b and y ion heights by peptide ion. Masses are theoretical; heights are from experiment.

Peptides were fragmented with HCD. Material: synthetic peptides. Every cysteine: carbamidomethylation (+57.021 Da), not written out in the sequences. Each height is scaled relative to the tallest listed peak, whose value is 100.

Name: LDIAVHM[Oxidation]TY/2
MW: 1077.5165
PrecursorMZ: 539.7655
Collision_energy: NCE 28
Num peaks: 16
182.081 100 y1
229.118 99 b2
283.129 9 y2
342.202 33 b3
398.705 3 b7++
413.239 15 b4
425.710 29 y7++
430.164 14 y3
449.229 4 b8++
567.223 59 y4
666.292 44 y5
737.329 99 y6
796.402 5 b7
850.413 94 y7
897.450 18 b8
965.440 60 y8

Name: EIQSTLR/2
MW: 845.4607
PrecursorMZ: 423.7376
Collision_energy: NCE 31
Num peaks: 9
175.119 25 y1
238.645 1 y4++
243.134 5 b2
288.203 15 y2
302.674 2 y5++
389.251 20 y3
476.283 100 y4
604.341 99 y5
717.425 2 y6

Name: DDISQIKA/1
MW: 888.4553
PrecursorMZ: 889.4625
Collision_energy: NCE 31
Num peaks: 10
218.150 43 y2
231.061 13 b2
331.234 23 y3
344.145 100 b3
431.177 50 b4
459.293 9 y4
546.325 23 y5
559.236 66 b5
659.409 21 y6
672.320 26 b6

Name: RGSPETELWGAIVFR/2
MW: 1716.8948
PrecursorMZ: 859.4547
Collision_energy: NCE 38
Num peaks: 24
175.119 100 y1
214.130 5 b2
301.162 14 b3
322.187 17 y2
421.256 11 y3
435.719 5 b8++
527.257 17 b5
557.270 28 b10++
605.377 5 y5
662.398 29 y6
757.348 39 b7
848.478 21 y7
870.432 44 b8
961.562 32 y8
1090.604 13 y9
1113.532 19 b10
1184.569 50 b11
1191.652 29 y10
1297.654 28 b12
1396.722 12 b13
1417.747 25 y12
1504.779 6 y13
1543.790 5 b14
1561.801 13 y14